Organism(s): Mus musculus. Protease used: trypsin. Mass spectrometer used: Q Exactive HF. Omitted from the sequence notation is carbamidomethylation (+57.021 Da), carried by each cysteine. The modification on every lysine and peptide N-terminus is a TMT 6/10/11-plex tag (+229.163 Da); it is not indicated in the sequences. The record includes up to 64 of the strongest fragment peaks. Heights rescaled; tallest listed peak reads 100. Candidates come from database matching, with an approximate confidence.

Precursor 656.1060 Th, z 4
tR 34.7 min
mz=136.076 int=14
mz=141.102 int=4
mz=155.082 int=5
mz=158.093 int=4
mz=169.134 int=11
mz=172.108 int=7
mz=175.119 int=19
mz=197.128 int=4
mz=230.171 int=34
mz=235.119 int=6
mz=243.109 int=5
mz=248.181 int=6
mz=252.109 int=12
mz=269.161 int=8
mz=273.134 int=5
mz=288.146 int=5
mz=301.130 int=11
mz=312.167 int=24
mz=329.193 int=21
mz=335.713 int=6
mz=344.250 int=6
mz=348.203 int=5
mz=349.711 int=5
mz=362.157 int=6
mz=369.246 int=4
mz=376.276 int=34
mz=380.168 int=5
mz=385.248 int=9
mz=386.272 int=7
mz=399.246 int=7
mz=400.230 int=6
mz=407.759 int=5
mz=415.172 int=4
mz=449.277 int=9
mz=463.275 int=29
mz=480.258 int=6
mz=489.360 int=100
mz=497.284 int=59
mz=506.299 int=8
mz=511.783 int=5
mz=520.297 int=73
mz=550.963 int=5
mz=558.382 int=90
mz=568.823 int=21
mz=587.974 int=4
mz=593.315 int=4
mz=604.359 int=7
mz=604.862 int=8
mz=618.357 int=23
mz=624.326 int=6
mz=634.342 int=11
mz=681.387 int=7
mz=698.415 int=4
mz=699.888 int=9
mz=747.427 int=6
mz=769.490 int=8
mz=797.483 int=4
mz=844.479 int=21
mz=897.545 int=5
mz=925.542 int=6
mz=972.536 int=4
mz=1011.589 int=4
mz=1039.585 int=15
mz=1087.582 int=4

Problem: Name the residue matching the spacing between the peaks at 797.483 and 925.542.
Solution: Peak-to-peak difference 128.059; matches glutamine (Q), residue mass 128.059.

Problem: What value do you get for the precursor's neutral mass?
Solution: 2620.395 Da = 4 × (m/z − 1.00728).

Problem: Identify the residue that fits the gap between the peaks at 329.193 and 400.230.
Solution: Observed 71.037, residue mass 71.037, matched to alanine (A).

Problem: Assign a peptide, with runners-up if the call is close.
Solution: RPAGSVQNPVYHNQPLHPAPGR (prob. 99%)

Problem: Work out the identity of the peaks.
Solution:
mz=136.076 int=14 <imm. Y>
mz=141.102 int=4 <?>
mz=155.082 int=5 <internal PG>
mz=158.093 int=4 <y1-NH3>
mz=169.134 int=11 <internal PV-CO>
mz=172.108 int=7 <?>
mz=175.119 int=19 <y1>
mz=197.128 int=4 <internal PV>
mz=230.171 int=34 <tag ion>
mz=235.119 int=6 <internal HP>
mz=243.109 int=5 <internal QN>
mz=248.181 int=6 <?>
mz=252.109 int=12 <internal HN>
mz=269.161 int=8 <?>
mz=273.134 int=5 <internal YH-CO>
mz=288.146 int=5 <?>
mz=301.130 int=11 <internal YH>
mz=312.167 int=24 <y3-NH3>
mz=329.193 int=21 <y3>
mz=335.713 int=6 <?>
mz=344.250 int=6 <?>
mz=348.203 int=5 <internal PLH>
mz=349.711 int=5 <b5 2+>
mz=362.157 int=6 <?>
mz=369.246 int=4 <?>
mz=376.276 int=34 <?>
mz=380.168 int=5 <internal HNQ>
mz=385.248 int=9 <?>
mz=386.272 int=7 <b1>
mz=399.246 int=7 <b6 2+>
mz=400.230 int=6 <y4>
mz=407.759 int=5 <?>
mz=415.172 int=4 <internal YHN>
mz=449.277 int=9 <?>
mz=463.275 int=29 <b7 2+>
mz=480.258 int=6 <y5-NH3>
mz=489.360 int=100 <?>
mz=497.284 int=59 <y5>
mz=506.299 int=8 <?>
mz=511.783 int=5 <b8-NH3 2+>
mz=520.297 int=73 <b8 2+>
mz=550.963 int=5 <?>
mz=558.382 int=90 <?>
mz=568.823 int=21 <b9 2+>
mz=587.974 int=4 <?>
mz=593.315 int=4 <b14 3+>
mz=604.359 int=7 <?>
mz=604.862 int=8 <?>
mz=618.357 int=23 <b10 2+>
mz=624.326 int=6 <?>
mz=634.342 int=11 <y6>
mz=681.387 int=7 <b5-NH3>
mz=698.415 int=4 <b5>
mz=699.888 int=9 <b11 2+>
mz=747.427 int=6 <y7>
mz=769.490 int=8 <a6>
mz=797.483 int=4 <b6>
mz=844.479 int=21 <y8>
mz=897.545 int=5 <a7>
mz=925.542 int=6 <b7>
mz=972.536 int=4 <y9>
mz=1011.589 int=4 <a8>
mz=1039.585 int=15 <b8>
mz=1087.582 int=4 <?>

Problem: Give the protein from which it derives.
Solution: Epidermal growth factor receptor (Egfr, Q01279), residues 1100 to 1121.

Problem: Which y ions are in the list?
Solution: y1, y3, y4, y5, y6, y7, y8 and y9.

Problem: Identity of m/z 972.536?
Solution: You are looking at y9 at m/z 972.536, which corresponds to the last 9 residues (QPLHPAPGR), charge 1+.